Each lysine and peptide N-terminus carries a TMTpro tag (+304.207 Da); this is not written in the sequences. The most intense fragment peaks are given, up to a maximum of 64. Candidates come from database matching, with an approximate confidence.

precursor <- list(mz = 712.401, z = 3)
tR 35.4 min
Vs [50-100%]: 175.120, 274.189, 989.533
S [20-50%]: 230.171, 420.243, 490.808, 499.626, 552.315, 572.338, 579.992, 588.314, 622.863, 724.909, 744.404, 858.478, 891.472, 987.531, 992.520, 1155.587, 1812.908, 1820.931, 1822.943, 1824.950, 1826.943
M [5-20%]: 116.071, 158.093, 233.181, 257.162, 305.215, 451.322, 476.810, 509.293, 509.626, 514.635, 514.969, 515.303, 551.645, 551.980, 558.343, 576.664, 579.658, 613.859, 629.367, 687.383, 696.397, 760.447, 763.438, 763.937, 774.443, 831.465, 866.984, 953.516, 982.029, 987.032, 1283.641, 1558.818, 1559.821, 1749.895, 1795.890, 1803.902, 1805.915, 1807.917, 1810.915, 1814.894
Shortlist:
  DKQYTFGVGGAEVR: very strong
Modified residues: only the fixed ones
Elemental formula: C83[13C]14H153N21[15N]4O28
Explained intensity: 47%
Bonds covered: 12 of 13
From protein: C-reactive protein (Crp, P14847)
Order taken from the database: none
Annotation: 158.093 y1-NH3+, 175.120 y1+, 257.162 y2-NH3+, 274.189 y2+, 305.215 intact tag, 420.243 b1+, 490.808 b3++, 572.338 b4++, 588.314 y6+, 613.859 b5-H2O++, 622.863 b5++, 687.383 y7+, 696.397 b6++, 724.909 b7++, 744.404 y8+, 774.443 b8++, 831.465 b10++, 858.478 y13++, 866.984 b11++, 891.472 y9+, 992.520 y10+, 1155.587 y11+, 1283.641 y12+

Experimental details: The sample was taken from Mus musculus. Conditions of this sample: run type: fraction series; material: white adipose tissue; fraction: basic pH reverse phase fraction 34. The protein sample was treated with trypsin for digestion. Acquisition details: instrument Q Exactive HF, fragmentation HCD.